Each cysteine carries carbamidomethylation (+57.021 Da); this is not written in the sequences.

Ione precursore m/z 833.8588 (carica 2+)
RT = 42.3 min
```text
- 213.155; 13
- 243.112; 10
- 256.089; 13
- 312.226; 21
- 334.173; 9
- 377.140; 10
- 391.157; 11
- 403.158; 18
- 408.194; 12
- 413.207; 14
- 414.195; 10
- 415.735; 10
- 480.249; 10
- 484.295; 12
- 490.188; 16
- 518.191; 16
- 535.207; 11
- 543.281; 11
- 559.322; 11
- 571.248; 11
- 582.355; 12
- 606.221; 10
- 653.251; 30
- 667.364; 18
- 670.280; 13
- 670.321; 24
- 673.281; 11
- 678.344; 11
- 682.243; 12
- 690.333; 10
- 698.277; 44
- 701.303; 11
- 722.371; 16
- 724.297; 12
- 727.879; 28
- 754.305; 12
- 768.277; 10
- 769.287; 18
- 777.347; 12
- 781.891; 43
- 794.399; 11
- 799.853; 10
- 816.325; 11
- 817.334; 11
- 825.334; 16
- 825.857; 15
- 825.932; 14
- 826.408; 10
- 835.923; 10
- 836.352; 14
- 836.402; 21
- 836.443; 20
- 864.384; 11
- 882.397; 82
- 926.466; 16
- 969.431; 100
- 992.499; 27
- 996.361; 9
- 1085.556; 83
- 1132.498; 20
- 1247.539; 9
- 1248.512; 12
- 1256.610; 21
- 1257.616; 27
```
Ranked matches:
  DGTFNYSPDVYCTK	90%
Calculated mass: 1665.6981 Da; Precursor mass error: +3.0 ppm; Matched intensity: 35%
Labelled peaks: 256.089 = b(3)-H2O | 391.157 = y(3)-NH3 | 403.158 = b(4)-H2O | 408.194 = y(3) | 518.191 = b(5)-NH3 | 535.207 = b(5) | 571.248 = y(4) | 670.280 = a(6) | 670.321 = y(5) | 698.277 = b(6) | 768.277 = b(7)-NH3 | 825.334 = prec-NH3++ | 864.384 = y(7)-H2O | 882.397 = y(7) | 969.431 = y(8) | 1132.498 = y(9)

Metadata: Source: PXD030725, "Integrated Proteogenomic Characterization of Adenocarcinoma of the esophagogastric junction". The origin of the sample is Homo sapiens. The sample: material: esophagogastric junction tissue. Enzymatic digestion was performed using trypsin. Acquired on autoflex.